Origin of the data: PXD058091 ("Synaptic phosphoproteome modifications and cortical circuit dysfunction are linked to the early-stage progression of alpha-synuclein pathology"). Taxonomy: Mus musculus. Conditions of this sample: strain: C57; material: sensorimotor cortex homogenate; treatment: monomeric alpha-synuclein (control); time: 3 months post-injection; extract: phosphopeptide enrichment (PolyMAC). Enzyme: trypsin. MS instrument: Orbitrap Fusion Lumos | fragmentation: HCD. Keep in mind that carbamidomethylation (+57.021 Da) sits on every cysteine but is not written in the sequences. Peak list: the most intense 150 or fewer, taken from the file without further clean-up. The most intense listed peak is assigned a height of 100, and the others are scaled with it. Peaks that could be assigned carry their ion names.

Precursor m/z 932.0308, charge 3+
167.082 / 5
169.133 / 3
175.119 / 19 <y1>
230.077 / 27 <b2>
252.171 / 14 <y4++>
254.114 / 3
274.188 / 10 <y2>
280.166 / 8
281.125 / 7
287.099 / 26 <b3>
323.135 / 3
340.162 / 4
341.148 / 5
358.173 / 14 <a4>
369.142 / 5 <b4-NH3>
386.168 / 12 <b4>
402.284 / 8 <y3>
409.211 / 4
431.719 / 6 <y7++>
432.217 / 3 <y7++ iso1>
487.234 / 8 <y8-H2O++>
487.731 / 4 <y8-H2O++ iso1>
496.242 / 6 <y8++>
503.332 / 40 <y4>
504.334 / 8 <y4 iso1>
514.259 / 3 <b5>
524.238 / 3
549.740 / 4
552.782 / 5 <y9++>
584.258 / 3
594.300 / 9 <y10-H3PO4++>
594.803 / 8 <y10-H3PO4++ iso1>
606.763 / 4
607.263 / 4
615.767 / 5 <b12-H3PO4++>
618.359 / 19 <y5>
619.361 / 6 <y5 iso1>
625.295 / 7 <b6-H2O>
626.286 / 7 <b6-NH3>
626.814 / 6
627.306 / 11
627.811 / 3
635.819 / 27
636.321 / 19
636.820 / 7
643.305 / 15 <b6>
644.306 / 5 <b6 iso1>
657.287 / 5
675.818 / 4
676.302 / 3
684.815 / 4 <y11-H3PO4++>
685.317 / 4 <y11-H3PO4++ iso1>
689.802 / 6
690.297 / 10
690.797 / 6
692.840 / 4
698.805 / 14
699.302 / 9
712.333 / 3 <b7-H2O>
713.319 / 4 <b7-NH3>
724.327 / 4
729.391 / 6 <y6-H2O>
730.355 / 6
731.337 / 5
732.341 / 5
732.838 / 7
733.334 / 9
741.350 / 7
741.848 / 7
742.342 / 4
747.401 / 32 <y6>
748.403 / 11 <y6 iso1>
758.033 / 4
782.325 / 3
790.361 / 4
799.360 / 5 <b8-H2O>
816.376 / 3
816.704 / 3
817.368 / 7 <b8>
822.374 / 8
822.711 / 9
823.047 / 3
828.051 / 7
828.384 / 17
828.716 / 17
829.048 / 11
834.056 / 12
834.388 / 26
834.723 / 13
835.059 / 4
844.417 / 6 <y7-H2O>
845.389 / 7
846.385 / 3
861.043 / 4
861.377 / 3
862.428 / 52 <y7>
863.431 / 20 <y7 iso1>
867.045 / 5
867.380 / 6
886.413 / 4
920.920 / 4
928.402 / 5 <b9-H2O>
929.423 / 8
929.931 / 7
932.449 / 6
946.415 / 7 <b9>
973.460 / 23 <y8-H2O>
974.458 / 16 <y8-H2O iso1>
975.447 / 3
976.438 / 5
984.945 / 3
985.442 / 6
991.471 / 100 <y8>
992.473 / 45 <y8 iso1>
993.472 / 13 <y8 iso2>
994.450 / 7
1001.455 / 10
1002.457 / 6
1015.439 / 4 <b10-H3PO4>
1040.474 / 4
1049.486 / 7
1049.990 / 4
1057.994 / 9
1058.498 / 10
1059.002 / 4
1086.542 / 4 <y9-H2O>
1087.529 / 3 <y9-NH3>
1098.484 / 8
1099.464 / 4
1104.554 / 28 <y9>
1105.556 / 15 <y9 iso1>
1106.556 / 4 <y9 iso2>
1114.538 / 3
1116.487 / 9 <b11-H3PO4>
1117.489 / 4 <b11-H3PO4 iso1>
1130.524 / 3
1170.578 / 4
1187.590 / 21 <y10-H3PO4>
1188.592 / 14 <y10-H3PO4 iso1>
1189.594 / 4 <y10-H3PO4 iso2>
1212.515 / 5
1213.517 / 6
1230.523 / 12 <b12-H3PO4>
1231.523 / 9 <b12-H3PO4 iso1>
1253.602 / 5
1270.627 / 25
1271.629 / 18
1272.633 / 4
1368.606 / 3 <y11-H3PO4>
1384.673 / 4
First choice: NDGVKESSES(ph)TNT(ph)T(ph)IEDEDTKVR
Certainty: moderate, 70%
Not ruled out: NDGVKESSEST(ph)NT(ph)T(ph)IEDEDTKVR, very weak, 25%
Protein's organism: Mus musculus | Precursor neutral mass: 2793.071 Da